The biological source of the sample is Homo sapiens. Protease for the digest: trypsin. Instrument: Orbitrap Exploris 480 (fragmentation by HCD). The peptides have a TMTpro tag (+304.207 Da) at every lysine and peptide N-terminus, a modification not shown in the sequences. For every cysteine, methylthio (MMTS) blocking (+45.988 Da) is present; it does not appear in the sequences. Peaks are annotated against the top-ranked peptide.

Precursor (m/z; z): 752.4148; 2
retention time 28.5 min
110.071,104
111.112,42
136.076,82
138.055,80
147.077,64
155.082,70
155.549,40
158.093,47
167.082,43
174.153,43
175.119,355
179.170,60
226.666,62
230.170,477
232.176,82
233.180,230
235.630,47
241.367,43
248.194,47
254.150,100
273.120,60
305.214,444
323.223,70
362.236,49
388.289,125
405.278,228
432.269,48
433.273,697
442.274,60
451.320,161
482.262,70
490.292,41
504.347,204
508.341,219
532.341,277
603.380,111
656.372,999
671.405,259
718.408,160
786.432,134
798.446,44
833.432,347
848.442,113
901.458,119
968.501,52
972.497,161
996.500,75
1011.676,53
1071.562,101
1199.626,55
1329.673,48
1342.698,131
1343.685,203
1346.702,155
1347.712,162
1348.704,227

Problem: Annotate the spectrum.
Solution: 136.076 is imm. Y; 305.214 is whole tag; 405.278 is a_1+; 433.273 is b_1+; 451.320 is y_1+; 504.347 is a_2+; 508.341 is y_2+; 532.341 is b_2+; 603.380 is b_3+; 671.405 is y_3+; 718.408 is b_4+; 786.432 is y_4+; 833.432 is b_5+; 901.458 is y_5+; 968.501 is a_6+; 972.497 is y_6+; 996.500 is b_6+; 1071.562 is y_7+

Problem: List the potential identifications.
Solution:
1. QVADDYGK | 0.99

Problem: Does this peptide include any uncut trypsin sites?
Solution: Count: 0.